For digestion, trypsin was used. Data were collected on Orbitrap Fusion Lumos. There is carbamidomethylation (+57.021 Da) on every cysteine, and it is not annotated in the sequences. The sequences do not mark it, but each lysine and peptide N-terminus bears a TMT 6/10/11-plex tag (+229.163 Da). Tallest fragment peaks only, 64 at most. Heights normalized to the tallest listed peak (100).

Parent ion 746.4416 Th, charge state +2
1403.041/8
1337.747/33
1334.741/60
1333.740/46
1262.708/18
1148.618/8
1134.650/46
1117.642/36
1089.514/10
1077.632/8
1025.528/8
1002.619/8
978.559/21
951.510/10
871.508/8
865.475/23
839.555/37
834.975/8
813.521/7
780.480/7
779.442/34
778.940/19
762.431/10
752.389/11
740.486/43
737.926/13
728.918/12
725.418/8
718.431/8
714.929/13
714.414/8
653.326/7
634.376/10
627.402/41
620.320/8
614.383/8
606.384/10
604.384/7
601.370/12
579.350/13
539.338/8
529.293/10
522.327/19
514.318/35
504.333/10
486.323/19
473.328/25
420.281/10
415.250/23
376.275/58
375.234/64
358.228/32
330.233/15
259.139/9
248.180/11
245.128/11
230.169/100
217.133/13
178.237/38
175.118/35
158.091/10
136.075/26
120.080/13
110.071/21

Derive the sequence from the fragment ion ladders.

Neutral mass 1490.869 Da (precursor m/z 746.4416, 2+).

y series read C-terminus first; origin at water plus a proton (19.018):
y1 175.118: +156.100 = R
y3 375.234: +200.116 = a gap, perhaps L/I + S, or T + V
y5 653.326: +278.092 = a gap, perhaps D + Y, or F + M, or M + M(+15.99)
y6 752.389: +99.063 = V
y7 865.475: +113.086 = L/I
y8 978.559: +113.084 = L/I
y9 1077.632: +99.073 = V
y10 1134.650: +57.018 = G
What is left from the last y ion to MH+: 357.23 = Q with the terminal +229.16

b series read N-terminus first; origin at a proton (1.007):
b1 358.228: +357.221 = Q with the terminal +229.16
b2 415.250: +57.022 = G
b3 514.318: +99.068 = V
b4 627.402: +113.084 = L/I
b5 740.486: +113.084 = L/I
b6 839.555: +99.069 = V
b7 1002.619: +163.064 = Y
b8 1117.642: +115.023 = D
MH+ less water exceeds the last b ion by 356.22, corresponding to a gap of unknown composition

That gives QGVLLVYD<200.116>R; these steps do not settle the rest. Any L could be I.

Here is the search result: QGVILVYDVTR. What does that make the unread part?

The gap of 200.116 is VT, calculated 200.116.
Its calculated mass is 1490.866 Da, and the precursor gives 1490.869.

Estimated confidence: high
Peak assignments: 175.12 y(1) | 375.23 y(3) | 653.33 y(5) | 752.39 y(6) | 865.48 y(7) | 978.56 y(8) | 1077.63 y(9) | 1134.65 y(10) | 358.23 b(1) | 415.25 b(2) | 514.32 b(3) | 627.40 b(4) | 740.49 b(5) | 839.56 b(6) | 1002.62 b(7) | 1117.64 b(8) | 158.09 y(1)-NH3 | 259.14 y(2)-NH3 | 330.23 a(1) | 486.32 a(3) | 737.93 prec-NH3 2+ | 136.08 imm. Y | 230.17 whole tag